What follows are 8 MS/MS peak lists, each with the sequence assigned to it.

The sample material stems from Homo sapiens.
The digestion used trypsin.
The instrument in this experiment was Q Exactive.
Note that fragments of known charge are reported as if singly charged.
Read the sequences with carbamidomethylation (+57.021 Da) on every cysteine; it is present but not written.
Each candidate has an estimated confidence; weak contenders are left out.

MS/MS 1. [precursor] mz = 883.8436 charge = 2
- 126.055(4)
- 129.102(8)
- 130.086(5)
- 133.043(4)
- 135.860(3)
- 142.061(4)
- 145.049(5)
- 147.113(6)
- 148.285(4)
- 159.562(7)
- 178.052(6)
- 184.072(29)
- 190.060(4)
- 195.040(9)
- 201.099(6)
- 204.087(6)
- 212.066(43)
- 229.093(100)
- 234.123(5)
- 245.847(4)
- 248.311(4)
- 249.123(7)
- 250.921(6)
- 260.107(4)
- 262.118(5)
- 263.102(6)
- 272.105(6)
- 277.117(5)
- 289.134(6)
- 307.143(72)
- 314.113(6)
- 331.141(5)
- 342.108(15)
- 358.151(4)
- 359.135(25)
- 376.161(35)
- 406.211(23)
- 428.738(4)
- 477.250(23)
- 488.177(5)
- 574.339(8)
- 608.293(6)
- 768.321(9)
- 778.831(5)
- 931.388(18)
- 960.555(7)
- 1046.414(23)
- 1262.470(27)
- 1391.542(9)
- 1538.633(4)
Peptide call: NNFESEDYCMAVCK
Confidence in the match: 0.99
Annotated peaks:
- 126.055(4) "?"
- 129.102(8) "y1-H2O"
- 130.086(5) "y1-NH3"
- 133.043(4) "Imm-C(cam)"
- 135.860(3) "?"
- 142.061(4) "?"
- 145.049(5) "?"
- 147.113(6) "y1"
- 148.285(4) "?"
- 159.562(7) "?"
- 178.052(6) "?"
- 184.072(29) "?"
- 190.060(4) "?"
- 195.040(9) "?"
- 201.099(6) "a2"
- 204.087(6) "?"
- 212.066(43) "b2-NH3"
- 229.093(100) "b2"
- 234.123(5) "int. NF-CO"
- 245.847(4) "?"
- 248.311(4) "?"
- 249.123(7) "int. FE-CO"
- 250.921(6) "?"
- 260.107(4) "int. VC"
- 262.118(5) "int. NF"
- 263.102(6) "?"
- 272.105(6) "?"
- 277.117(5) "int. FE"
- 289.134(6) "y2-H2O"
- 307.143(72) "y2"
- 314.113(6) "?"
- 331.141(5) "int. AVC"
- 342.108(15) "?"
- 358.151(4) "b3-H2O"
- 359.135(25) "b3-NH3"
- 376.161(35) "b3"
- 406.211(23) "y3"
- 428.738(4) "?"
- 477.250(23) "y4"
- 488.177(5) "b4-NH3"
- 574.339(8) "?"
- 608.293(6) "y5"
- 768.321(9) "y6"
- 778.831(5) "?"
- 931.388(18) "y7"
- 960.555(7) "?"
- 1046.414(23) "y8"
- 1262.470(27) "y10"
- 1391.542(9) "y11"
- 1538.633(4) "?"

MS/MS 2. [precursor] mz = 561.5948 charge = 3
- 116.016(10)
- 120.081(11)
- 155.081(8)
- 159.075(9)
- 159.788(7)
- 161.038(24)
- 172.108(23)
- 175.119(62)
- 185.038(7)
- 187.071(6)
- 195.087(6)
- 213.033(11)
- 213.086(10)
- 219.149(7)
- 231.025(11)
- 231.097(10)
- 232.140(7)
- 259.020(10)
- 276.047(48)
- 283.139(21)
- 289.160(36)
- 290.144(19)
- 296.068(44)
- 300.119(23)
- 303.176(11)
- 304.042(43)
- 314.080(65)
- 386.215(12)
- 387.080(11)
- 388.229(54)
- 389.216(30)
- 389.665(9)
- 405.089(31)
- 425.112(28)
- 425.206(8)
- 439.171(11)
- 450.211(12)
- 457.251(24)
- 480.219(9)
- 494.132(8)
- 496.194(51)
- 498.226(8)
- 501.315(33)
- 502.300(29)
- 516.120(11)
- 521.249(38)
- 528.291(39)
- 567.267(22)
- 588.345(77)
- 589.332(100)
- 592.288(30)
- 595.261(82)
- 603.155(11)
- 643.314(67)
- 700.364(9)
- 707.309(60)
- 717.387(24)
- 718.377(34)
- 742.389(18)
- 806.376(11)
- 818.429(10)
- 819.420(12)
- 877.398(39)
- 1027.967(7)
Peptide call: DWHGVPGQVDAAM(ox)AGR
Confidence in the match: 0.99
Annotated peaks:
- 116.016(10) "?"
- 120.081(11) "?"
- 155.081(8) "?"
- 159.075(9) "?"
- 159.788(7) "?"
- 161.038(24) "?"
- 172.108(23) "?"
- 175.119(62) "y1"
- 185.038(7) "?"
- 187.071(6) "?"
- 195.087(6) "?"
- 213.033(11) "?"
- 213.086(10) "?"
- 219.149(7) "?"
- 231.025(11) "?"
- 231.097(10) "?"
- 232.140(7) "y2"
- 259.020(10) "?"
- 276.047(48) "?"
- 283.139(21) "int. PGQ"
- 289.160(36) "?"
- 290.144(19) "?"
- 296.068(44) "?"
- 300.119(23) "?"
- 303.176(11) "y3"
- 304.042(43) "?"
- 314.080(65) "?"
- 386.215(12) "y4-CH4SO"
- 387.080(11) "?"
- 388.229(54) "?"
- 389.216(30) "?"
- 389.665(9) "?"
- 405.089(31) "?"
- 425.112(28) "?"
- 425.206(8) "?"
- 439.171(11) "b3"
- 450.211(12) "y4"
- 457.251(24) "y5-CH4SO"
- 480.219(9) "b9-NH3^2"
- 494.132(8) "?"
- 496.194(51) "b4"
- 498.226(8) "?"
- 501.315(33) "?"
- 502.300(29) "?"
- 516.120(11) "?"
- 521.249(38) "y5"
- 528.291(39) "y6-CH4SO"
- 567.267(22) "a5"
- 588.345(77) "?"
- 589.332(100) "?"
- 592.288(30) "y6"
- 595.261(82) "b5"
- 603.155(11) "?"
- 643.314(67) "y7-CH4SO"
- 700.364(9) "?"
- 707.309(60) "y7"
- 717.387(24) "?"
- 718.377(34) "?"
- 742.389(18) "?"
- 806.376(11) "y8"
- 818.429(10) "?"
- 819.420(12) "?"
- 877.398(39) "b8"
- 1027.967(7) "?"

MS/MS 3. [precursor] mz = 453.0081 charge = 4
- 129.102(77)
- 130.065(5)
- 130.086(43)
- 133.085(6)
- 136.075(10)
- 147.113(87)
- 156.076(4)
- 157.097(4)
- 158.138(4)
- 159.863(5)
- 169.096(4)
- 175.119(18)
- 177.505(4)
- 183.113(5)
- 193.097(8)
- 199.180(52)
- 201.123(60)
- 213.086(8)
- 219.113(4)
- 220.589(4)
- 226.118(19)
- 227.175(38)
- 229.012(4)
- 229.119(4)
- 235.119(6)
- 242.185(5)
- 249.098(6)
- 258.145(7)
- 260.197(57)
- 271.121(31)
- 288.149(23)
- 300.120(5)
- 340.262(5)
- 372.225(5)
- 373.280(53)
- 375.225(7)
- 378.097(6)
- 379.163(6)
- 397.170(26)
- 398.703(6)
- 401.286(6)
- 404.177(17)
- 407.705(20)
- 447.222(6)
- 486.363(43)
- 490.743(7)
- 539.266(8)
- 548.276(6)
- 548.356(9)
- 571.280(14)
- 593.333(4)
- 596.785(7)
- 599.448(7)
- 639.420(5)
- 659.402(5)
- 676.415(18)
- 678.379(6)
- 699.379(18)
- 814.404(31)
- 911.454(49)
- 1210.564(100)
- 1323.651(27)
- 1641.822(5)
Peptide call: MRPWKDPPSDLLLLK
Confidence in the match: 0.99
Annotated peaks:
- 129.102(77) "y1-H2O"
- 130.065(5) "?"
- 130.086(43) "y1-NH3"
- 133.085(6) "?"
- 136.075(10) "?"
- 147.113(87) "y1"
- 156.076(4) "?"
- 157.097(4) "?"
- 158.138(4) "?"
- 159.863(5) "?"
- 169.096(4) "?"
- 175.119(18) "?"
- 177.505(4) "?"
- 183.113(5) "?"
- 193.097(8) "?"
- 199.180(52) "int. LL-CO"
- 201.123(60) "int. DL-CO"
- 213.086(8) "int. DP"
- 219.113(4) "?"
- 220.589(4) "?"
- 226.118(19) "?"
- 227.175(38) "int. LL"
- 229.012(4) "?"
- 229.119(4) "int. DL"
- 235.119(6) "?"
- 242.185(5) "y2-H2O"
- 249.098(6) "?"
- 258.145(7) "?"
- 260.197(57) "y2"
- 271.121(31) "b2-NH3"
- 288.149(23) "b2"
- 300.120(5) "int. PSD"
- 340.262(5) "int. LLL"
- 372.225(5) "?"
- 373.280(53) "y3"
- 375.225(7) "?"
- 378.097(6) "?"
- 379.163(6) "?"
- 397.170(26) "int. DPPS"
- 398.703(6) "b6-H2O^2"
- 401.286(6) "?"
- 404.177(17) "?"
- 407.705(20) "b6^2"
- 447.222(6) "b7-H2O^2"
- 486.363(43) "y4"
- 490.743(7) "?"
- 539.266(8) "b9-H2O^2"
- 548.276(6) "b9^2"
- 548.356(9) "?"
- 571.280(14) "b4"
- 593.333(4) "?"
- 596.785(7) "b10-H2O^2"
- 599.448(7) "y5"
- 639.420(5) "?"
- 659.402(5) "?"
- 676.415(18) "?"
- 678.379(6) "?"
- 699.379(18) "b5"
- 814.404(31) "b6"
- 911.454(49) "b7"
- 1210.564(100) "b10"
- 1323.651(27) "b11"
- 1641.822(5) "?"

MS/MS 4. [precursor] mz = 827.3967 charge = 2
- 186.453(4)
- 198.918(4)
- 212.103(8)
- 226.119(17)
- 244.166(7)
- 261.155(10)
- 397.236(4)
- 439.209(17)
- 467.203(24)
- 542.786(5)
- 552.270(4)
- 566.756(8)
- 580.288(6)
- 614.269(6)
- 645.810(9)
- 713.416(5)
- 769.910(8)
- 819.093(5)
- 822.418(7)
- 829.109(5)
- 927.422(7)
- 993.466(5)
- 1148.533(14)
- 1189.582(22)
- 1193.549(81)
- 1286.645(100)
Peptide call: (pyro)-QGQAPVPM(ox)QKEGAGEK
Confidence in the match: 0.90
Annotated peaks:
- 186.453(4) "?"
- 198.918(4) "?"
- 212.103(8) "?"
- 226.119(17) "?"
- 244.166(7) "?"
- 261.155(10) "?"
- 397.236(4) "?"
- 439.209(17) "?"
- 467.203(24) "?"
- 542.786(5) "?"
- 552.270(4) "?"
- 566.756(8) "?"
- 580.288(6) "?"
- 614.269(6) "?"
- 645.810(9) "?"
- 713.416(5) "?"
- 769.910(8) "?"
- 819.093(5) "?"
- 822.418(7) "?"
- 829.109(5) "?"
- 927.422(7) "?"
- 993.466(5) "y9"
- 1148.533(14) "?"
- 1189.582(22) "y11"
- 1193.549(81) "b11"
- 1286.645(100) "y12"

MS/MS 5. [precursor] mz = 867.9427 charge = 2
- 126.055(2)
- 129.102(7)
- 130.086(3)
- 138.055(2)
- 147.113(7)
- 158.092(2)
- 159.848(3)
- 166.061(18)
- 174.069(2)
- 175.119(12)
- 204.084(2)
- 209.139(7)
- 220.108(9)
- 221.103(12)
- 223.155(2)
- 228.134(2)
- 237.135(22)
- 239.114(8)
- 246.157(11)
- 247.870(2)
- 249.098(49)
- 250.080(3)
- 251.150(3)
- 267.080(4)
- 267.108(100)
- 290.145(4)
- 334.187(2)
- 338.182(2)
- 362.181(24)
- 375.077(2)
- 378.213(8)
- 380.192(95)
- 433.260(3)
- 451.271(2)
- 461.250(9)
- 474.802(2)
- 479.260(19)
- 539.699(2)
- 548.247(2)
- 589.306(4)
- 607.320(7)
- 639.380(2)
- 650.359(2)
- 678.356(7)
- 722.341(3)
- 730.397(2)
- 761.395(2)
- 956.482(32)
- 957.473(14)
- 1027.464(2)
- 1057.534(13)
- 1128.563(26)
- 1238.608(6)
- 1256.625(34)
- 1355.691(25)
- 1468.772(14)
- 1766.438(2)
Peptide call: EHLVQATPENLQEAR
Confidence in the match: 0.99
Annotated peaks:
- 126.055(2) "?"
- 129.102(7) "?"
- 130.086(3) "?"
- 138.055(2) "?"
- 147.113(7) "?"
- 158.092(2) "y1-NH3"
- 159.848(3) "?"
- 166.061(18) "?"
- 174.069(2) "?"
- 175.119(12) "y1"
- 204.084(2) "?"
- 209.139(7) "?"
- 220.108(9) "?"
- 221.103(12) "?"
- 223.155(2) "int. HL-CO"
- 228.134(2) "int. VQ"
- 237.135(22) "?"
- 239.114(8) "a2"
- 246.157(11) "y2"
- 247.870(2) "?"
- 249.098(49) "b2-H2O"
- 250.080(3) "?"
- 251.150(3) "int. HL"
- 267.080(4) "?"
- 267.108(100) "b2"
- 290.145(4) "?"
- 334.187(2) "?"
- 338.182(2) "?"
- 362.181(24) "b3-H2O"
- 375.077(2) "?"
- 378.213(8) "?"
- 380.192(95) "b3"
- 433.260(3) "?"
- 451.271(2) "?"
- 461.250(9) "b4-H2O"
- 474.802(2) "?"
- 479.260(19) "b4"
- 539.699(2) "?"
- 548.247(2) "?"
- 589.306(4) "b5-H2O"
- 607.320(7) "b5"
- 639.380(2) "?"
- 650.359(2) "a6"
- 678.356(7) "b6"
- 722.341(3) "?"
- 730.397(2) "?"
- 761.395(2) "b7-H2O"
- 956.482(32) "y8"
- 957.473(14) "?"
- 1027.464(2) "?"
- 1057.534(13) "y9"
- 1128.563(26) "y10"
- 1238.608(6) "y11-H2O"
- 1256.625(34) "y11"
- 1355.691(25) "y12"
- 1468.772(14) "y13"
- 1766.438(2) "?"

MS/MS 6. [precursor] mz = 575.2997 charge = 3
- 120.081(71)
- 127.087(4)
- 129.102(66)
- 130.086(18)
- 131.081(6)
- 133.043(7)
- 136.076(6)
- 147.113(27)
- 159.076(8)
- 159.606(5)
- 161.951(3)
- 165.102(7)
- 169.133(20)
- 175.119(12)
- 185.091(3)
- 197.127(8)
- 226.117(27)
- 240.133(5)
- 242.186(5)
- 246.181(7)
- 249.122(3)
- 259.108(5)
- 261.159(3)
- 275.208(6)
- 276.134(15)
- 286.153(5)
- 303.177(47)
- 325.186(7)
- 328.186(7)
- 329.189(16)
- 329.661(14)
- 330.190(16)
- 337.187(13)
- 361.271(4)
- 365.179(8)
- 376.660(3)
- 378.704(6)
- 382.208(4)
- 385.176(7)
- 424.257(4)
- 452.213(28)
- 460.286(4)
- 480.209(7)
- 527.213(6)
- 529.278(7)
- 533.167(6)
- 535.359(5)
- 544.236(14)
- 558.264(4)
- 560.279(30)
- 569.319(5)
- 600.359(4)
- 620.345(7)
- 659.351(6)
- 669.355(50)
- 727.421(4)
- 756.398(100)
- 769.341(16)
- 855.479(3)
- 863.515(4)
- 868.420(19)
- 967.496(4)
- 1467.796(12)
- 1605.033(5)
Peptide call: DKDGQPQVVPVAADQR as its M+1 isotope
Confidence in the match: 0.90
Annotated peaks:
- 120.081(71) "?"
- 127.087(4) "?"
- 129.102(66) "?"
- 130.086(18) "?"
- 131.081(6) "?"
- 133.043(7) "?"
- 136.076(6) "?"
- 147.113(27) "?"
- 159.076(8) "?"
- 159.606(5) "?"
- 161.951(3) "?"
- 165.102(7) "?"
- 169.133(20) "?"
- 175.119(12) "y1"
- 185.091(3) "?"
- 197.127(8) "?"
- 226.117(27) "b2-H2O"
- 240.133(5) "?"
- 242.186(5) "?"
- 246.181(7) "?"
- 249.122(3) "?"
- 259.108(5) "?"
- 261.159(3) "?"
- 275.208(6) "?"
- 276.134(15) "?"
- 286.153(5) "y2-NH3"
- 303.177(47) "y2"
- 325.186(7) "int. PQV"
- 328.186(7) "?"
- 329.189(16) "?"
- 329.661(14) "?"
- 330.190(16) "?"
- 337.187(13) "?"
- 361.271(4) "?"
- 365.179(8) "?"
- 376.660(3) "b7-NH3^2"
- 378.704(6) "y7^2"
- 382.208(4) "?"
- 385.176(7) "b7^2"
- 424.257(4) "int. PQVV"
- 452.213(28) "?"
- 460.286(4) "?"
- 480.209(7) "?"
- 527.213(6) "b5-NH3"
- 529.278(7) "?"
- 533.167(6) "?"
- 535.359(5) "?"
- 544.236(14) "b5"
- 558.264(4) "?"
- 560.279(30) "y5"
- 569.319(5) "?"
- 600.359(4) "?"
- 620.345(7) "?"
- 659.351(6) "y6"
- 669.355(50) "?"
- 727.421(4) "?"
- 756.398(100) "y7"
- 769.341(16) "b7"
- 855.479(3) "y8"
- 863.515(4) "?"
- 868.420(19) "b8"
- 967.496(4) "b9"
- 1467.796(12) "?"
- 1605.033(5) "?"

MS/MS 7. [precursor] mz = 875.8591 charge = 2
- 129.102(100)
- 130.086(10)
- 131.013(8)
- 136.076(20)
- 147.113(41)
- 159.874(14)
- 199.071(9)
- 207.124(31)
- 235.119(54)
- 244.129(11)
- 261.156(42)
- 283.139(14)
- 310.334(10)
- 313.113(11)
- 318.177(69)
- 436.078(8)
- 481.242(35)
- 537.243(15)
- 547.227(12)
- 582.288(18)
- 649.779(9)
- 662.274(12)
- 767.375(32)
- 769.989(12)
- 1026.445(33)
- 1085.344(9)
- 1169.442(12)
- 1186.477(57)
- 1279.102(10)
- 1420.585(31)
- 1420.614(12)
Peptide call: ESNPHCGSDGQTYGNK
Confidence in the match: 0.99
Annotated peaks:
- 129.102(100) "y1-H2O"
- 130.086(10) "y1-NH3"
- 131.013(8) "?"
- 136.076(20) "Imm-Y"
- 147.113(41) "y1"
- 159.874(14) "?"
- 199.071(9) "b2-H2O"
- 207.124(31) "int. PH-CO"
- 235.119(54) "int. PH"
- 244.129(11) "y2-NH3"
- 261.156(42) "y2"
- 283.139(14) "?"
- 310.334(10) "?"
- 313.113(11) "b3-H2O"
- 318.177(69) "y3"
- 436.078(8) "?"
- 481.242(35) "y4"
- 537.243(15) "?"
- 547.227(12) "b5-H2O"
- 582.288(18) "y5"
- 649.779(9) "?"
- 662.274(12) "y12^2"
- 767.375(32) "y7"
- 769.989(12) "?"
- 1026.445(33) "y10"
- 1085.344(9) "?"
- 1169.442(12) "b11"
- 1186.477(57) "y11"
- 1279.102(10) "?"
- 1420.585(31) "y13"
- 1420.614(12) "?"

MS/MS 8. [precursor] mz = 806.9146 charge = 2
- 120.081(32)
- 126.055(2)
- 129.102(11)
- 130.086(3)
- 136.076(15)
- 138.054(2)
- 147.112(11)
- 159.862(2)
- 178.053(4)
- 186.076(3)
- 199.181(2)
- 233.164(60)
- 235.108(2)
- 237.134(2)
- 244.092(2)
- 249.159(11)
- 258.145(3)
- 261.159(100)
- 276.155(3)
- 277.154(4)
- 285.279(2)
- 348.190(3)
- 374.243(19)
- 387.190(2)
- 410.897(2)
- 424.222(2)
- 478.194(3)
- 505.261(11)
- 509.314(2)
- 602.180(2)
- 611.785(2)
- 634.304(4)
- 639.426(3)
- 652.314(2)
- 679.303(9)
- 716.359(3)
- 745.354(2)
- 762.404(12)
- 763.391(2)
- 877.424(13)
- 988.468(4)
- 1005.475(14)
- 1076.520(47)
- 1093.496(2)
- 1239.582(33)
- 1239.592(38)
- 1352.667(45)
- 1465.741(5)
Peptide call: FLIYAQDKETQEK
Confidence in the match: 0.99
Annotated peaks:
- 120.081(32) "Imm-F"
- 126.055(2) "?"
- 129.102(11) "y1-H2O"
- 130.086(3) "y1-NH3"
- 136.076(15) "Imm-Y"
- 138.054(2) "?"
- 147.112(11) "y1"
- 159.862(2) "?"
- 178.053(4) "?"
- 186.076(3) "?"
- 199.181(2) "?"
- 233.164(60) "a2"
- 235.108(2) "int. YA"
- 237.134(2) "?"
- 244.092(2) "int. QD"
- 249.159(11) "int. IY-CO"
- 258.145(3) "y2-H2O"
- 261.159(100) "b2"
- 276.155(3) "y2"
- 277.154(4) "int. IY"
- 285.279(2) "?"
- 348.190(3) "int. IYA"
- 374.243(19) "b3"
- 387.190(2) "y3-NH3"
- 410.897(2) "?"
- 424.222(2) "?"
- 478.194(3) "int. YAQD"
- 505.261(11) "y4"
- 509.314(2) "?"
- 602.180(2) "?"
- 611.785(2) "y10-NH3^2"
- 634.304(4) "y5"
- 639.426(3) "?"
- 652.314(2) "?"
- 679.303(9) "?"
- 716.359(3) "?"
- 745.354(2) "?"
- 762.404(12) "y6"
- 763.391(2) "?"
- 877.424(13) "y7"
- 988.468(4) "?"
- 1005.475(14) "y8"
- 1076.520(47) "y9"
- 1093.496(2) "?"
- 1239.582(33) "y10"
- 1239.592(38) "?"
- 1352.667(45) "y11"
- 1465.741(5) "y12"